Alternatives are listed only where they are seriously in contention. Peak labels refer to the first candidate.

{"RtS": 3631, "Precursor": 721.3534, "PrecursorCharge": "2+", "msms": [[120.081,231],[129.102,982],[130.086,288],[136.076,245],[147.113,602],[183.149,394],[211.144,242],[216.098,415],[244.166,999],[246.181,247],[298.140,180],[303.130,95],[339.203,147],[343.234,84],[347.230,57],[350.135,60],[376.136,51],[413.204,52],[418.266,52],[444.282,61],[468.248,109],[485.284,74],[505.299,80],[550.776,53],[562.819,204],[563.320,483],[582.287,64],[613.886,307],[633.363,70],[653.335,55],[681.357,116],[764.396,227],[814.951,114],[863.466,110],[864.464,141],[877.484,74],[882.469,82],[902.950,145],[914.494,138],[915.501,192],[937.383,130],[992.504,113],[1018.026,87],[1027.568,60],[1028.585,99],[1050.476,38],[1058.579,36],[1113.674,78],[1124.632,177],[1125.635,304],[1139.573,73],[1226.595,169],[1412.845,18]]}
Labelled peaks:
Imm-F: 120.08
y1-H2O+: 129.10
y1-NH3+: 130.09
y1+: 147.11
b2+: 216.10
b3+: 303.13
y3+: 347.23
internal SFD: 350.14
y4+: 418.27
y5+: 505.30
y6+: 633.36
y7+: 764.40
y8+: 877.48
y9+: 992.50
y10+: 1139.57
y11+: 1226.60
Leading candidate: SQSFDIMQSAISK, firm, 99%
PTMs: none | Formula: C61H100N16O22S | Calculated monoisotopic mass: 1440.6919 Da | Error: +0.3 ppm | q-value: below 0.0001 | Precursor neutral mass: 1440.692 Da

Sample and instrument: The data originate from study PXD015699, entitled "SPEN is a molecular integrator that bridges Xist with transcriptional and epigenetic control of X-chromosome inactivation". Species: Mus musculus. The sample: material: nuclear extract; extract: GFP-trap immunoprecipitate. Proteolysis: trypsin. Tandem mass spectra were obtained on Q Exactive HF-X by means of HCD fragmentation.